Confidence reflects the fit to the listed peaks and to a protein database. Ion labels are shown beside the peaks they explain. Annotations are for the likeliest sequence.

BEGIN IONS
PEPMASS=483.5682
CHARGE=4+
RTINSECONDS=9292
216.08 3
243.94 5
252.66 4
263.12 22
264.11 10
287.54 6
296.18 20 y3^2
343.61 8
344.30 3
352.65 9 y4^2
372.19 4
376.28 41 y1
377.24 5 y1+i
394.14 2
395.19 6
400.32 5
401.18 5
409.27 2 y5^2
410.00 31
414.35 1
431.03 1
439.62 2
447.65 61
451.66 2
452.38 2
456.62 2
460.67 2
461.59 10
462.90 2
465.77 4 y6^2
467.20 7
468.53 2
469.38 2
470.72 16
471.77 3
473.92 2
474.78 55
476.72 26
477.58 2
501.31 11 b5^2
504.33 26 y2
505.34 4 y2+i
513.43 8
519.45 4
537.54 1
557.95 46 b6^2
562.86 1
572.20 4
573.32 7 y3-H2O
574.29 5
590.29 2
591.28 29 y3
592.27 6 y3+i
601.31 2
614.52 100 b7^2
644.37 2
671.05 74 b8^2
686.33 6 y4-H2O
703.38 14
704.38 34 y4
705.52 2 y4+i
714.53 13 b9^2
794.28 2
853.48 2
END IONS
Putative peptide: [+229.1629]-K[+229.1629]SDIVLLLSQK[+229.1629], probability 0.99
Monoisotopic mass: 1930.2435 Da
Bond coverage: 6 of 10
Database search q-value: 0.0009
Organism: Homo sapiens

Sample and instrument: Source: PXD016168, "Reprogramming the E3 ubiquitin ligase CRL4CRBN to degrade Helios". Sampled organism(s): Homo sapiens. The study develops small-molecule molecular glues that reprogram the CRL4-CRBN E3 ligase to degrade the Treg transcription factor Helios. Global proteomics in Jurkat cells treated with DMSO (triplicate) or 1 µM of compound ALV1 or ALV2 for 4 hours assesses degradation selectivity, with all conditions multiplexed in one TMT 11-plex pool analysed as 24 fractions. Sample details: run type: fraction series; strain: Jurkat; material: cells; health: T-cell acute lymphoblastic leukemia cell line; time: 4 hours; tmt channels: vehicle (DMSO) x3, ALV1 1 µM, ALV2 1 µM; fraction: 4. Proteins were proteolysed with trypsin. Run on Orbitrap Fusion Lumos, fragmented with CID. Fragment tolerance: 0.5 m/z.